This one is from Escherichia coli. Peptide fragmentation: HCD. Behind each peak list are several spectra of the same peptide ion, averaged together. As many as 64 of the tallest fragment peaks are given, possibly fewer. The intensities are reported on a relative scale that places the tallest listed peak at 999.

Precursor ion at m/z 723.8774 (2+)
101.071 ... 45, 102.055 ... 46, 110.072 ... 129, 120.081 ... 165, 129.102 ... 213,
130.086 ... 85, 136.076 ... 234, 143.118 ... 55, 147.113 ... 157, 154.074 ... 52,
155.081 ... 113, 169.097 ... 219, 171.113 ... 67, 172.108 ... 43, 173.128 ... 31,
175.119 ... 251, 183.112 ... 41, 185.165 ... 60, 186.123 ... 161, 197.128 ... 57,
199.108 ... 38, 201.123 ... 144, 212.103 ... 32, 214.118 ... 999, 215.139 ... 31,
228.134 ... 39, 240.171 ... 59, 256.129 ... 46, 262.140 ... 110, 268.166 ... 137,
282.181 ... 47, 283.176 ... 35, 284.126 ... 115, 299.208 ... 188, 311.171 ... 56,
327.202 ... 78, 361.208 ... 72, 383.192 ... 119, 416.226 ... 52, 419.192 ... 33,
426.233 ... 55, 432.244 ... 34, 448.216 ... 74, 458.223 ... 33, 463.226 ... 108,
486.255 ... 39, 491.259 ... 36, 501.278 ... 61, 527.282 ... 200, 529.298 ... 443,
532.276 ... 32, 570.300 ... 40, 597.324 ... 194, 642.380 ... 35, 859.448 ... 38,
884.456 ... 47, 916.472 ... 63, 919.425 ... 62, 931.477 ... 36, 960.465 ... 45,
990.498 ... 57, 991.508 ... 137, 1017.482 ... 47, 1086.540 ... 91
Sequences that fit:
1) GGVIP(diox)GEYIPAVDK 99%
Modifications: dioxidation on P5
Calculated mass: 1445.7402 Da
Share of listed intensity explained: 57%
Bond coverage: 9 of 13
Protein match: Elongation factor G (fusA, P0A6M8)
Order not fixed by the main ion series: G1-V3, G6-Y8
Assigned peaks:
immonium E 102.055
y1-18 129.102
y1-17 130.086
immonium Y 136.076
internal AV-28 143.118
y1 147.113
internal PA 169.097
internal AV 171.113
a3 186.123
b3 214.118
y2 262.140
internal PAV 268.166
internal IPA 282.181
a4 299.208
b4 327.202
y3 361.208
internal PAVD 383.192
y4 432.244
y5 529.298
y6 642.380
y8-18 916.472
y9 991.508
b11 1086.540